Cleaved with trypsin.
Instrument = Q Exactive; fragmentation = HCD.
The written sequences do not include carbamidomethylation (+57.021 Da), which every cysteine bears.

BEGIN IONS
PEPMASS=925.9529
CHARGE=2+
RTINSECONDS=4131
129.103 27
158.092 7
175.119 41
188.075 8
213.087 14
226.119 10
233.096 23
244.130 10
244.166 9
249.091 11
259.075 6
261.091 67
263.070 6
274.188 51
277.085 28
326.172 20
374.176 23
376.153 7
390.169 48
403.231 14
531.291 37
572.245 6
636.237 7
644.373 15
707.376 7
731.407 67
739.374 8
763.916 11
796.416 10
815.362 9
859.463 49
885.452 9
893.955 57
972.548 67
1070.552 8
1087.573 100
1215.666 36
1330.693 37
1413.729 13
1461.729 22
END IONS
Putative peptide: M[+15.9949]EIMDKDLQSIQEVR (fairly confident, 90%) or MEIM[+15.9949]DKDLQSIQEVR (doubtful, 10%)
Mass error: -0.1 ppm; Intensity explained: 78%; Backbone bonds with an ion: 13 of 14; Neutral mass: 1849.891 Da
Peak annotations, taking the likeliest candidate: 1087.573: y9 | 731.407: y6 | 972.548: y8 | 893.955: precursor-CH4SO^2 | 274.188: y2 | 859.463: y7 | 390.169: b3 | 175.119: y1 | 1330.693: y11 | 531.291: y4 | 1215.666: y10 | 277.085: b2 | 374.176: int(EIM) | 1461.729: y12 | 326.172: b3-CH4SO | 644.373: y5 | 213.087: b2-CH4SO | 403.231: y3 | 249.091: a2 | 244.130: int(DK) | 815.362: b7-CH4SO | 1070.552: y9-NH3 | 158.092: y1-NH3 | 636.237: b5 | 259.075: b2-H2O